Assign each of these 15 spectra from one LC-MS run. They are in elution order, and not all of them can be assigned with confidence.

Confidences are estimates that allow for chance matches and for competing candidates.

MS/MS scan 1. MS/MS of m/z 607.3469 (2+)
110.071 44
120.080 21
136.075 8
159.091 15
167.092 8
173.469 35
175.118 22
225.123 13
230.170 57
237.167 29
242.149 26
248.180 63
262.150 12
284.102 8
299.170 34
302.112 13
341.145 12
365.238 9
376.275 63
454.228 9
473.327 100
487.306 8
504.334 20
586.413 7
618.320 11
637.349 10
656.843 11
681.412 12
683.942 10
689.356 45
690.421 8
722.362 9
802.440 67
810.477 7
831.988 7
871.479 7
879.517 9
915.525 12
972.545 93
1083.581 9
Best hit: LQGIIANIESR [confident]
Ion assignments: 175.118: y1 | 262.150: y2 | 618.320: y5 | 689.356: y6 | 802.440: y7 | 915.525: y8 | 972.545: y9 | 242.149: b2 | 299.170: b3 | 1083.581: y10-NH3 | 225.123: b2-NH3

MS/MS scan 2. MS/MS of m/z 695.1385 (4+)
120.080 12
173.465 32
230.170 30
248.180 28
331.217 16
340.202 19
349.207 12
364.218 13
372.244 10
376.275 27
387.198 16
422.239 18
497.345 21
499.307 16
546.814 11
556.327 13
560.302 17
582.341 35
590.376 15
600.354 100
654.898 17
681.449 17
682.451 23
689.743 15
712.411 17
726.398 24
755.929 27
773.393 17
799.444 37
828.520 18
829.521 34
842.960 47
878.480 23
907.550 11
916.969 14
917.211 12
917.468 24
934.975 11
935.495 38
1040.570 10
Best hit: (tmt)-TPATPPINASSSDEADFIK(tmt)K(tmt) as its M+1 isotope [confident]
Ion assignments: 376.275: y1 | 497.345: y4^2+ | 590.376: y6^2+ | 654.898: y7^2+ | 712.411: y8^2+ | 755.929: y9^2+ | 799.444: y10^2+ | 842.960: y11^2+ | 878.480: y12^2+ | 935.495: y13^2+ | 1040.570: y15^2+ | 726.398: y16^3+ | 331.217: b1 | 499.307: b3 | 600.354: b4 | 907.550: b7 | 582.341: b4-H2O | 422.239: int. PPIN | 120.080: imm. F | 230.170: cleaved tag

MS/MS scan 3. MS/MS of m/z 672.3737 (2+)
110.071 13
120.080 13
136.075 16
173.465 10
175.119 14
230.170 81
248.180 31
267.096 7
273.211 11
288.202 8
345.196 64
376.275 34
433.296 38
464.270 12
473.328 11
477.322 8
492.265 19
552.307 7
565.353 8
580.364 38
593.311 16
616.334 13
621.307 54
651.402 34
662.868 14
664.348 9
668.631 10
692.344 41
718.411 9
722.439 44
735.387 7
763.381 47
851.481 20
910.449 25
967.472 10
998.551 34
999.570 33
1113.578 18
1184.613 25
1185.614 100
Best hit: (tmt)-DFEAAFGK(tmt) as its M+1 isotope [confident]
Ion assignments: 376.275: y1 | 433.296: y2 | 580.364: y3 | 651.402: y4 | 722.439: y5 | 851.481: y6 | 998.551: y7 | 345.196: b1 | 492.265: b2 | 621.307: b3 | 692.344: b4 | 763.381: b5 | 910.449: b6 | 967.472: b7 | 464.270: a2 | 593.311: a3 | 664.348: a4 | 735.387: a5 | 662.868: p-H2O^2+ | 120.080: imm. F | 230.170: cleaved tag

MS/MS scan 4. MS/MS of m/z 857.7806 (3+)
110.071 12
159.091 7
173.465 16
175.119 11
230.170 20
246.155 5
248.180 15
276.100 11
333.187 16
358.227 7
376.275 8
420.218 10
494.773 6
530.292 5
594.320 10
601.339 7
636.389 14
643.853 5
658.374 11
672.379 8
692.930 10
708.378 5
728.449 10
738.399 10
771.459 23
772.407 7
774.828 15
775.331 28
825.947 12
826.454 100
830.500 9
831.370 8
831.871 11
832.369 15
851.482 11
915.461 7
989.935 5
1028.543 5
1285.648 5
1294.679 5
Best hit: (tmt)-EIEHLHAQVEQLQN(deam)AIANQR [likely] or (tmt)-EIEHLHAQVEQLQ(deam)NAIANQR [unlikely]
Too few site-determining ions to place the modification firmly.
Ion assignments for the first candidate: 175.119: y1 | 672.379: y6 | 915.461: y8 | 1028.543: y9 | 1285.648: y11 | 601.339: b3 | 738.399: b4 | 851.482: b5 | 494.773: b6^2+ | 530.292: b7^2+ | 594.320: b8^2+ | 643.853: b9^2+ | 708.378: b10^2+ | 772.407: b11^2+ | 110.071: imm. H | 230.170: cleaved tag

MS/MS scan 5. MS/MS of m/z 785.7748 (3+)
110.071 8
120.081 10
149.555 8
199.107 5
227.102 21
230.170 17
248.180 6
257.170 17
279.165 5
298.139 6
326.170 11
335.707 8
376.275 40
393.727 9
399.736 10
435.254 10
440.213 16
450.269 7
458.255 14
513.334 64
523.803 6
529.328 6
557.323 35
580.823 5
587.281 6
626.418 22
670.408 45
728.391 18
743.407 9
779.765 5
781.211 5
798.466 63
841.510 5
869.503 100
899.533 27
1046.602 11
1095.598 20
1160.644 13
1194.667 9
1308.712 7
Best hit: (tmt)-NNVIQAPEVNFLC(cam)IHK(tmt) as its M+1 isotope [confident]
Ion assignments: 376.275: y1 | 513.334: y2 | 257.170: y2^2+ | 626.418: y3 | 393.727: y4^2+ | 899.533: y5 | 450.269: y5^2+ | 1046.602: y6 | 523.803: y6^2+ | 1160.644: y7 | 580.823: y7^2+ | 743.407: y10^2+ | 458.255: b2 | 557.323: b3 | 670.408: b4 | 798.466: b5 | 869.503: b6 | 1095.598: b8 | 1194.667: b9 | 1308.712: b10 | 529.328: a3 | 841.510: a6 | 779.765: p-NH3^3+ | 199.107: int. PE-CO | 227.102: int. PE | 298.139: int. APE | 326.170: int. PEV | 440.213: int. PEVN | 587.281: int. PEVNF | 110.071: imm. H | 120.081: imm. F | 230.170: cleaved tag

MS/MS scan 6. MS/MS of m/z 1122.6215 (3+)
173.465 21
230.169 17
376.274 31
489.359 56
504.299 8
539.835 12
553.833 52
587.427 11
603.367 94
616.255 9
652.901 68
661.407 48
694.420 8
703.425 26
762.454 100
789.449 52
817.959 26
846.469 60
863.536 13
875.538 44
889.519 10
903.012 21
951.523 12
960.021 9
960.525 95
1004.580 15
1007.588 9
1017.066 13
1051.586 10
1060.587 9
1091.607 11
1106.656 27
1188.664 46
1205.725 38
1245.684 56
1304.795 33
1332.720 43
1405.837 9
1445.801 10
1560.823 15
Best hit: (tmt)-K(tmt)FEGSVVVTGDGGIDLSGPSEITGDLK(tmt) as its M+1 isotope [confident]
Ion assignments: 376.274: y1 | 489.359: y2 | 661.407: y4 | 762.454: y5 | 875.538: y6 | 1004.580: y7 | 1091.607: y8 | 1188.664: y9 | 1245.684: y10 | 1332.720: y11 | 1445.801: y12 | 1560.823: y13 | 587.427: b1 | 863.536: b3 | 1007.588: b5 | 504.299: b5^2+ | 1106.656: b6 | 553.833: b6^2+ | 1205.725: b7 | 603.367: b7^2+ | 1304.795: b8 | 652.901: b8^2+ | 1405.837: b9 | 703.425: b9^2+ | 789.449: b11^2+ | 817.959: b12^2+ | 846.469: b13^2+ | 903.012: b14^2+ | 960.525: b15^2+ | 1017.066: b16^2+ | 1060.587: b17^2+ | 694.420: b9-H2O^2+ | 951.523: b15-H2O^2+ | 1051.586: b17-H2O^2+ | 230.169: cleaved tag

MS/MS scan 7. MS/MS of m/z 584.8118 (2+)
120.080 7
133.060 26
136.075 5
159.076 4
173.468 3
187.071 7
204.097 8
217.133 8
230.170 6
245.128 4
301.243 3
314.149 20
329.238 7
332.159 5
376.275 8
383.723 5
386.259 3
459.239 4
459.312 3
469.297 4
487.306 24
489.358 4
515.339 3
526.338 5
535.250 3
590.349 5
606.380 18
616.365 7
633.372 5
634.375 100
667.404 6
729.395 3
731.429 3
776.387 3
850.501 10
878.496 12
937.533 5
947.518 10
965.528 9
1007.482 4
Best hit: (tmt)-VGTFPFSAN [confident]
Ion assignments: 133.060: y1 | 204.097: y2 | 535.250: y5 | 329.238: b1 | 386.259: b2 | 487.306: b3 | 634.375: b4 | 731.429: b5 | 878.496: b6 | 965.528: b7 | 187.071: y2-NH3 | 469.297: b3-H2O | 616.365: b4-H2O | 947.518: b7-H2O | 301.243: a1 | 459.312: a3 | 606.380: a4 | 850.501: a6 | 937.533: a7 | 159.076: int. GT | 217.133: int. FP-CO | 245.128: int. FP | 314.149: int. PFS-H2O | 332.159: int. PFS | 120.080: imm. F | 230.170: cleaved tag

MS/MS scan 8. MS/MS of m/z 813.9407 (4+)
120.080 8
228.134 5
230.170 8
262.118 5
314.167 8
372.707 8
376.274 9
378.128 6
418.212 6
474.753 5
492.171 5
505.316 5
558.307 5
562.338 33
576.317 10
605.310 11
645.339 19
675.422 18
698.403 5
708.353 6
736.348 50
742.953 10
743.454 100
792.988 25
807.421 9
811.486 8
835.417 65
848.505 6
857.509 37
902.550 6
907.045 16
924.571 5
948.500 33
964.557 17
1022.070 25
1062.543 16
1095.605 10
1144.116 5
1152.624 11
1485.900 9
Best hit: (tmt)-ASSTC(cam)VLNFDDVEVPK(tmt)ENLLGEK(tmt) as its M+1 isotope [confident]
Ion assignments: 376.274: y1 | 505.316: y2 | 562.338: y3 | 675.422: y4 | 902.550: y6 | 1485.900: y9 | 743.454: y9^2+ | 792.988: y10^2+ | 857.509: y11^2+ | 907.045: y12^2+ | 964.557: y13^2+ | 1022.070: y14^2+ | 1095.605: y15^2+ | 1152.624: y16^2+ | 576.317: b4 | 736.348: b5 | 835.417: b6 | 948.500: b7 | 1062.543: b8 | 848.505: y11-H2O^2+ | 1144.116: y16-NH3^2+ | 558.307: b4-H2O | 708.353: a5 | 807.421: a6 | 228.134: int. LN | 262.118: int. NF | 378.128: int. FDD | 492.171: int. NFDD | 698.403: int. PK(tmt)EN | 811.486: int. PK(tmt)ENL | 924.571: int. PK(tmt)ENLL | 120.080: imm. F | 230.170: cleaved tag

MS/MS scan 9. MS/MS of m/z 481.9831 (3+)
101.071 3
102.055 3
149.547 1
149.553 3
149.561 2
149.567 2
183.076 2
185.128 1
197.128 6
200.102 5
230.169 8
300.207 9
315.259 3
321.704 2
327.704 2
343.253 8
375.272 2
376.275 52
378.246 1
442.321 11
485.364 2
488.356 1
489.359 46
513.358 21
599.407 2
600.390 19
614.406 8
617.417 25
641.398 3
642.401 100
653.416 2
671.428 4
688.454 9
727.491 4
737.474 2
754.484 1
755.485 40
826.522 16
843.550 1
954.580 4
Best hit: (tmt)-IVAELAQLK(tmt) as its M+1 isotope [confident]
Ion assignments: 376.275: y1 | 489.359: y2 | 617.417: y3 | 688.454: y4 | 343.253: b1 | 442.321: b2 | 513.358: b3 | 642.401: b4 | 755.485: b5 | 826.522: b6 | 954.580: b7 | 599.407: y3-H2O | 600.390: y3-NH3 | 671.428: y4-NH3 | 737.474: b5-H2O | 315.259: a1 | 485.364: a3 | 614.406: a4 | 727.491: a5 | 185.128: int. LA | 200.102: int. AQ | 101.071: imm. Q | 102.055: imm. E | 230.169: cleaved tag

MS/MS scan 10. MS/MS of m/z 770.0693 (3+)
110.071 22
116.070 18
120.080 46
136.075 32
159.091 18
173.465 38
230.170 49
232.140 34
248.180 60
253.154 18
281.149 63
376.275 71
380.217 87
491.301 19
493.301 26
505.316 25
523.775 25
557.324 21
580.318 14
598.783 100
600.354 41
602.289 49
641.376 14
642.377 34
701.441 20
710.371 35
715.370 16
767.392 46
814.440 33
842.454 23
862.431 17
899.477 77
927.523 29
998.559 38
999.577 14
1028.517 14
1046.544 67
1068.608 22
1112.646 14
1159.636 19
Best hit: (tmt)-AFFDGPM(ox)NALAIVLPASN(deam)GR as its M+1 isotope [possible]
Ion assignments: 232.140: y2 | 602.289: y6 | 715.370: y7 | 814.440: y8 | 927.523: y9 | 998.559: y10 | 710.371: b4 | 767.392: b5 | 120.080: imm. F | 230.170: cleaved tag

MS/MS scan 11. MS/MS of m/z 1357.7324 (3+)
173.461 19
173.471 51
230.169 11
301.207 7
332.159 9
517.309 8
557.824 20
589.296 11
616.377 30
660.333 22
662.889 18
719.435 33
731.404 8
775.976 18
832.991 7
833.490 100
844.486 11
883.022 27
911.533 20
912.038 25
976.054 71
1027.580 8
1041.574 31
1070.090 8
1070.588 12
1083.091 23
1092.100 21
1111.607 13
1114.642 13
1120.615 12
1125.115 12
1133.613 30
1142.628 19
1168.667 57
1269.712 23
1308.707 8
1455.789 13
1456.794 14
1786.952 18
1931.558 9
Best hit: (tmt)-AC(cam)QAPK(tmt)PILLDVGEMTTPYAWTPNIIDVQTLR as its M+1 isotope [confident]
Ion assignments: 517.309: y4 | 616.377: y5 | 731.404: y6 | 844.486: y7 | 1168.667: y10 | 1269.712: y11 | 1455.789: y12 | 1786.952: y15 | 301.207: b1 | 589.296: b3 | 660.333: b4 | 1114.642: b6 | 557.824: b6^2+ | 662.889: b8^2+ | 719.435: b9^2+ | 775.976: b10^2+ | 833.490: b11^2+ | 883.022: b12^2+ | 911.533: b13^2+ | 976.054: b14^2+ | 1041.574: b15^2+ | 1092.100: b16^2+ | 1142.628: b17^2+ | 1083.091: b16-H2O^2+ | 1133.613: b17-H2O^2+ | 332.159: int. PYA | 230.169: cleaved tag | 912.038: b13^2+ M+1 | 1456.794: y12 M+1

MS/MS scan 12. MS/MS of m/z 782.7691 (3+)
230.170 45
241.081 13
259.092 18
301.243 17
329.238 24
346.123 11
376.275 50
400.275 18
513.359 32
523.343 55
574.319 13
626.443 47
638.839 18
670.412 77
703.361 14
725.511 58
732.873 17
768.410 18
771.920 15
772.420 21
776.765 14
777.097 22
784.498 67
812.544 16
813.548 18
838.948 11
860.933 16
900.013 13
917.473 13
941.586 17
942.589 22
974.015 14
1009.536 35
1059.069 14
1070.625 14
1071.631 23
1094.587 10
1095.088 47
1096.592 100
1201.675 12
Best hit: (tmt)-VALLVSEEEENVIFFK(tmt) and a sodium ion in place of a proton (+21.982 Da), position not fixed by the fragments [probable]
Ion assignments: 376.275: y1 | 523.343: y2 | 670.412: y3 | 574.319: y7^2+ | 638.839: y8^2+ | 703.361: y9^2+ | 860.933: y12^2+ | 917.473: y13^2+ | 974.015: y14^2+ | 1009.536: y15^2+ | 329.238: b1 | 400.275: b2 | 513.359: b3 | 626.443: b4 | 725.511: b5 | 812.544: b6 | 941.586: b7 | 1070.625: b8 | 301.243: a1 | 776.765: p-H2O^3+ | 777.097: p-NH3^3+ | 241.081: int. EE-H2O | 259.092: int. EE | 346.123: int. SEE | 230.170: cleaved tag

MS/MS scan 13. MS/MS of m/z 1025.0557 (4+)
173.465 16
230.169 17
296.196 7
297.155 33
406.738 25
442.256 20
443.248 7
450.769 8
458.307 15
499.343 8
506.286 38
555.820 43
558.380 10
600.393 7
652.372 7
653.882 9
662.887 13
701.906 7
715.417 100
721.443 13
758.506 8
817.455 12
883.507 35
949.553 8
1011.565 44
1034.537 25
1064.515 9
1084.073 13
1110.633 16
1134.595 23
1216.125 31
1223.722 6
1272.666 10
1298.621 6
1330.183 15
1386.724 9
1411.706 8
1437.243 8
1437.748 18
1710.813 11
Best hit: (tmt)-AVVTDPAQVLTLDLYTVK(tmt)PSDLSFSC(cam)PFDLVAR as its M+1 isotope [confident]
Ion assignments: 458.307: y4 | 817.455: y7 | 1064.515: y9 | 1298.621: y11 | 1411.706: y12 | 1710.813: y15 | 1034.537: y16^2+ | 1084.073: y17^2+ | 1134.595: y18^2+ | 1216.125: y19^2+ | 1272.666: y20^2+ | 1330.183: y21^2+ | 1386.724: y22^2+ | 1437.243: y23^2+ | 499.343: b3 | 600.393: b4 | 715.417: b5 | 883.507: b7 | 1011.565: b8 | 1110.633: b9 | 1223.722: b10 | 297.155: int. PAQ | 443.248: int. LTLD | 558.380: int. TVK(tmt) | 721.443: int. YTVK(tmt) | 230.169: cleaved tag | 1437.748: y23^2+ M+1

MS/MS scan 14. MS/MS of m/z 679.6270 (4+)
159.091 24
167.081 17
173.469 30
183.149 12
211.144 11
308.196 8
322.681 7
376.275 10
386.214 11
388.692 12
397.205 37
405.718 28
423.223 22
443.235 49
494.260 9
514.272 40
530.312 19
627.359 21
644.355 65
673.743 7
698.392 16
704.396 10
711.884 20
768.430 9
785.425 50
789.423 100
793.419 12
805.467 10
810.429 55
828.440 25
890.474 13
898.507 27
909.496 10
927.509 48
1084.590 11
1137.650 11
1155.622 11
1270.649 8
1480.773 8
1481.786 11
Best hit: (tmt)-VSNNPSVPLPPLDAWLSALAGPNR as its M+1 isotope [confident]
Ion assignments: 386.214: y3 | 443.235: y4 | 514.272: y5 | 627.359: y6 | 698.392: y7 | 785.425: y8 | 898.507: y9 | 1084.590: y10 | 1155.622: y11 | 1270.649: y12 | 789.423: y15^2+ | 530.312: b3 | 644.355: b4 | 828.440: b6 | 927.509: b7 | 1137.650: b9 | 810.429: b6-H2O | 909.496: b7-H2O | 183.149: int. PL-CO | 211.144: int. PL | 308.196: int. PLP | 397.205: int. PLDA | 423.223: int. PPLD | 494.260: int. PPLDA | 159.091: imm. W

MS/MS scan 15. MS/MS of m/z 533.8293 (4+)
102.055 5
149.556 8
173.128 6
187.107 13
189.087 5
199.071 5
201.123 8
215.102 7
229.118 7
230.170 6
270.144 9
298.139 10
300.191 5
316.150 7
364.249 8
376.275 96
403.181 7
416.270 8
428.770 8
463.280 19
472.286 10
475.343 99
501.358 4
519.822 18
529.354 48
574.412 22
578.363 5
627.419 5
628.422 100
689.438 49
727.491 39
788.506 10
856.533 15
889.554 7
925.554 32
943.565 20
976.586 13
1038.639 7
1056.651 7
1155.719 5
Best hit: (tmt)-VSLVVESLVSTVDVVK(tmt) as its M+1 isotope [confident]
Ion assignments: 376.275: y1 | 475.343: y2 | 574.412: y3 | 689.438: y4 | 788.506: y5 | 889.554: y6 | 976.586: y7 | 416.270: b2 | 529.354: b3 | 628.422: b4 | 727.491: b5 | 856.533: b6 | 943.565: b7 | 1056.651: b8 | 1155.719: b9 | 925.554: b7-H2O | 1038.639: b8-H2O | 501.358: a3 | 173.128: int. SL-CO | 187.107: int. VS | 189.087: int. ST | 201.123: int. SL | 215.102: int. VD | 229.118: int. VE | 298.139: int. VES-H2O | 300.191: int. SLV | 316.150: int. VES | 403.181: int. STVD | 102.055: imm. E | 230.170: cleaved tag

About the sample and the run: The origin of the sample is Thermochaetoides thermophila. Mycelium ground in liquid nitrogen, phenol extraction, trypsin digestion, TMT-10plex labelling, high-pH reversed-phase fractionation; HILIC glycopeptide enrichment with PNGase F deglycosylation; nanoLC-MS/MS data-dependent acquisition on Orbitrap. Sample conditions: strain: CGMCC 3.17990; material: mycelium; medium: CCM medium; time: 3 days growth; temperature: 30, 50 and 55 °C mixed in one TMT set; fraction: 18. The digest was prepared with trypsin. Fragmentation by HCD; spectra measured on Q Exactive Plus.